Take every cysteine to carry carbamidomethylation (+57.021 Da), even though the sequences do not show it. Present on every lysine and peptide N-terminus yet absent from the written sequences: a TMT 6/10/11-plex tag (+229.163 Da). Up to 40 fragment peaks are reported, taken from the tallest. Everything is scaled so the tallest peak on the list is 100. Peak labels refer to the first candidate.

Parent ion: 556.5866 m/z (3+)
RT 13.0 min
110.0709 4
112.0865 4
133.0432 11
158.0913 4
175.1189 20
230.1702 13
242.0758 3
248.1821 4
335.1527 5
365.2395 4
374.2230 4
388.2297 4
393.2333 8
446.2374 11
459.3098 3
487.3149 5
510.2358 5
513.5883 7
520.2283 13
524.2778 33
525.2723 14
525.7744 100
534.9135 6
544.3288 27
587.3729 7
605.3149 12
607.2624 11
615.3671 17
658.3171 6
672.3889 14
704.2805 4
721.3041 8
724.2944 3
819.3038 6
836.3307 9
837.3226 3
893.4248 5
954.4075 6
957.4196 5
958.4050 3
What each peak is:
m/z 112.09: Imm-R-NH3
m/z 133.04: Imm-C(cam)
m/z 158.09: y1-NH3
m/z 175.12: y1
m/z 230.17: intact tag
m/z 335.15: y2
m/z 374.22: b2
m/z 459.31: a3
m/z 520.23: y4
m/z 544.33: b4
m/z 587.37: a5
m/z 607.26: y5
m/z 615.37: b5
m/z 672.39: b6
m/z 704.28: y6-NH3
m/z 721.30: y6
m/z 819.30: y7-NH3
m/z 836.33: y7
Peptide call: GSLGAGCDNSGQCR
Conf.: 99%
Monoisotopic mass: 1666.7354 Da
Precursor error: +1.5 ppm
Matched intensity: 42%
Protein: Laminin subunit gamma 2 (Lamc2, F1LRH4)
Residues: 147-160
Taxon: Rattus norvegicus
Precursor neutral mass: 1666.738 Da

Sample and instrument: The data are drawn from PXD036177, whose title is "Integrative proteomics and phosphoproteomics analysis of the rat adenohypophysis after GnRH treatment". The sample originates from Rattus norvegicus. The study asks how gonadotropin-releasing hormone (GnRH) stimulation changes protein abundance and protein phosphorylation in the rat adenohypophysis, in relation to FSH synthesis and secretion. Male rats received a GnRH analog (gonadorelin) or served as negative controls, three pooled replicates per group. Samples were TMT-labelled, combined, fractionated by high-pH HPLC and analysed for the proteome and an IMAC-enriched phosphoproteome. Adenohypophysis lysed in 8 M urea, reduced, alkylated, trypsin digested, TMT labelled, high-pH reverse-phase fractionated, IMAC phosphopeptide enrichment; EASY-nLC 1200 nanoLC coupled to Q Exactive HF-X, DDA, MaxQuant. Conditions of this sample: material: adenohypophysis; multiplexed conditions: negative control and GnRH (gonadorelin) treated. Protease used: trypsin. Note that fragmentation was by HCD.